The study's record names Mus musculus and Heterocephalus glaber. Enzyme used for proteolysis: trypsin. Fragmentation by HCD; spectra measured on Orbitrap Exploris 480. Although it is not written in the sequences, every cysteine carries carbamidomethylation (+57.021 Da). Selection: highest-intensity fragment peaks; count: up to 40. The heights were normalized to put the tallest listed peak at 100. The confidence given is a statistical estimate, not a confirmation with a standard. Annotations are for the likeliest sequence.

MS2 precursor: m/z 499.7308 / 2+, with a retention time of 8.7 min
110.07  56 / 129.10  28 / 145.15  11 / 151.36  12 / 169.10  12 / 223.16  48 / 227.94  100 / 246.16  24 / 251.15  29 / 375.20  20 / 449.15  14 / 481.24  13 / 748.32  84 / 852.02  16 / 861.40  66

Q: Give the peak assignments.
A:
y2 +AR: 246.16
y3 +E: 375.20
y6 +EED: 748.32
y7 +I: 861.40
b2 +HI: 251.15
a2: 223.16
H immonium: 110.07

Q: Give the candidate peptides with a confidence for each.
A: {"HIEEDEAR": 0.99}